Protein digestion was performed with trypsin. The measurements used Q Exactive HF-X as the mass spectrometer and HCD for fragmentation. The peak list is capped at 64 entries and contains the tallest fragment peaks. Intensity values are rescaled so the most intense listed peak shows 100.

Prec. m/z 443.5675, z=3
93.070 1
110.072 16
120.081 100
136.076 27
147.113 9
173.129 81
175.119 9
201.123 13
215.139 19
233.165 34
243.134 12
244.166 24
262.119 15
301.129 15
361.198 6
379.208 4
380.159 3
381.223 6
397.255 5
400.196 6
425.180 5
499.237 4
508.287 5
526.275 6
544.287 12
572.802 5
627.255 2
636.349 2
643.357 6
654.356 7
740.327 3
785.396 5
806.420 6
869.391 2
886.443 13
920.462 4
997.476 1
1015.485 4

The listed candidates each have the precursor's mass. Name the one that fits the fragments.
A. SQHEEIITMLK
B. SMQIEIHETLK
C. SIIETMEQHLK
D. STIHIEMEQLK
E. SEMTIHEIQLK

C, that is, SIIETMEQHLK.

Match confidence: near certain
Explained peaks: Imm-H = 110.072, y1 = 147.113, a2 = 173.129, b2 = 201.123, int. QHL = 379.208, y3 = 397.255, y8-H2O^2 = 499.237, y4-NH3 = 508.287, y5-H2O = 636.349, y5 = 654.356, y6 = 785.396, y7 = 886.443, y8-H2O = 997.476, y8 = 1015.485